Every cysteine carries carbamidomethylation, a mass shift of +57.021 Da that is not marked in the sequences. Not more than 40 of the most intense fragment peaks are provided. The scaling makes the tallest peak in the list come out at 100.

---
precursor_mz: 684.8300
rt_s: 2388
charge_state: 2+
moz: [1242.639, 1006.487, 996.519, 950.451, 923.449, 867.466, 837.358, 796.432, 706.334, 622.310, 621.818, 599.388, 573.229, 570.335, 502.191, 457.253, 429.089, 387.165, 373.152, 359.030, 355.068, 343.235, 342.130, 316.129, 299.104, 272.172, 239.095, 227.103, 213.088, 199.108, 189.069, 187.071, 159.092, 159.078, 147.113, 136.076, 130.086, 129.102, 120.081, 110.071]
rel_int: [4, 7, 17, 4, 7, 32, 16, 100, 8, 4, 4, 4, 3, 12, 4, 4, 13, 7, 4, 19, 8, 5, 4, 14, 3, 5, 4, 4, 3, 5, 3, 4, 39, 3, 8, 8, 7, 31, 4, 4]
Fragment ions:
a2 159.078
immonium W 159.092
b2 187.071
PQ(deam)-CO internal 199.108
PQ(deam) internal 227.103
y2 272.172
EW internal 316.129
b3 373.152
WEA internal 387.165
y4 457.253
b4 502.191
y5 570.335
b5 573.229
y7 796.432
y8 867.466
y9 996.519
What it could be:
* GEWEAPQ(deam)IANPR (confident, 99%)
PTMs: deamidation on Q7 | Chemical formula: C60H89N17O20 | Monoisotopic mass: 1367.6470 Da | Share of listed intensity explained: 59% | Protein: Calnexin (CANX, P27824) | Taxon: Homo sapiens | Neutral mass: 1367.645 Da | Stretches of unproven order: G1-E2, P6-Q7, A9-N10, P11-R12

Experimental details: Sample species: Homo sapiens. Fragmentation: HCD.